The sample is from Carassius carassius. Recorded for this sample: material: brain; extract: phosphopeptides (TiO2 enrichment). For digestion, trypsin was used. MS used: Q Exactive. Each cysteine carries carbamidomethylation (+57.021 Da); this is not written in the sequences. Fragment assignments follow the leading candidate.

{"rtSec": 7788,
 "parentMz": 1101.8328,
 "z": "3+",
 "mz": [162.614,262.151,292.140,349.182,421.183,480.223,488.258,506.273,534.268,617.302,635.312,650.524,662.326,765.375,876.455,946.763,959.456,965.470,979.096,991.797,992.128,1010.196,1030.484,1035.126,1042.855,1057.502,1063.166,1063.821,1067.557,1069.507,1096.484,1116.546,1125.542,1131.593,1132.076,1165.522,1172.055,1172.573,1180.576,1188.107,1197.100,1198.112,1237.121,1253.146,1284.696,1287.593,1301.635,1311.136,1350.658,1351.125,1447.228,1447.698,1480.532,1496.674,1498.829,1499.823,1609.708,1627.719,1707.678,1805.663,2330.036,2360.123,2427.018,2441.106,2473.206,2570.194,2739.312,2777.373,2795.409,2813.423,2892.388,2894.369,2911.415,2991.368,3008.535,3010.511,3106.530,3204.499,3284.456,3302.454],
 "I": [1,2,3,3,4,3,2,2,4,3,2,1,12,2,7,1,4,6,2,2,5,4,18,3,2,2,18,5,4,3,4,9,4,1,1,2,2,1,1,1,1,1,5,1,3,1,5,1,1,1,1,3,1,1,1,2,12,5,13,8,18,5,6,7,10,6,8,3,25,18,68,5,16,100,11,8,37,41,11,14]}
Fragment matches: 262.151 = y2, 292.140 = int PGH, 349.182 = y3, 421.183 = int PGHE, 480.223 = y4, 488.258 = b5-H2O, 506.273 = b5, 534.268 = int PGHEL, 617.302 = b6-H2O, 635.312 = b6, 662.326 = y6-H3PO4, 876.455 = b8, 1165.522 = y20-H3PO4++, 1180.576 = b21-NH3++, 1480.532 = y12-H3PO4, 1498.829 = b14, 1499.823 = b14 isotope, 1707.678 = y14-H3PO4, 1805.663 = y14, 2330.036 = y20-H3PO4, 2991.368 = y26-H3PO4
Proposed sequence: LTPGHELQPLALIDARPCS[+79.9663]RAS[+79.9663]S[+79.9663]LMSSR
Estimated confidence: 85%
Modified residues: phosphorylation on S19, phosphorylation on S22 and phosphorylation on S23
Chemical formula: C129H222N41O50P3S2
Calculated monoisotopic mass: 3302.4744 Da
Mass error: +0.7 ppm
Measured neutral mass: 3302.477 Da